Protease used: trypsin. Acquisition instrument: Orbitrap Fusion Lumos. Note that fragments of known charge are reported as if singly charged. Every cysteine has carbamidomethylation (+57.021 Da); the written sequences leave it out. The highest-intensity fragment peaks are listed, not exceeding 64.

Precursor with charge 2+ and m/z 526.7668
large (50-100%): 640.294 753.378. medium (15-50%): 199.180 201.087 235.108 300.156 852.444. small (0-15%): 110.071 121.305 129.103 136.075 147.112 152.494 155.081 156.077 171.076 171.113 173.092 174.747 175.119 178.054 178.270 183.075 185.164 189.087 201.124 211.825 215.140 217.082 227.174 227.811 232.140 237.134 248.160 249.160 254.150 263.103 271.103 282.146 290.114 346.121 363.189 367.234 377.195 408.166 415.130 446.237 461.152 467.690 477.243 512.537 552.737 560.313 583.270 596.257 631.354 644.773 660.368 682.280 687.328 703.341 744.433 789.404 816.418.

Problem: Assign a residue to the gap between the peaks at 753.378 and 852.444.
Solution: Gap: 99.066 | Match: valine (V) | Residue mass: 99.068

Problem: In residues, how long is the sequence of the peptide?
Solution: 10 amino acid residues.

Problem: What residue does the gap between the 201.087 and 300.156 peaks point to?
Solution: The interval measures 99.069 and matches valine (V), residue mass 99.068.

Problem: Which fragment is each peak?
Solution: [(129.103, "y(1)-H2O"), (136.075, "immonium Y"), (147.112, "y(1)"), (171.113, "internal AV"), (173.092, "a(2)"), (183.075, "b(2)-H2O"), (189.087, "internal DT-CO"), (201.087, "b(2)"), (217.082, "internal DT"), (248.160, "y(2)"), (282.146, "b(3)-H2O"), (300.156, "b(3)"), (363.189, "y(3)"), (377.195, "y(7)²⁺"), (583.270, "y(5)"), (640.294, "y(6)"), (753.378, "y(7)"), (852.444, "y(8)")]

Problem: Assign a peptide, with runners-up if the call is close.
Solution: EAVLGGYDTK
Conf.: 99%

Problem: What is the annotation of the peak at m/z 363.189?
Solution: Peak at m/z 363.189, assigned y(3): the last 3 residues (DTK), charge 1+.

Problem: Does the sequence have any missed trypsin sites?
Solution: Zero missed sites.

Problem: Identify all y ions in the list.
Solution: y1, y2, y3, y5, y6, y7 and y8.

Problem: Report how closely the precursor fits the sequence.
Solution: Since the calculated m/z is 526.7666, the error works out to +0.4 ppm.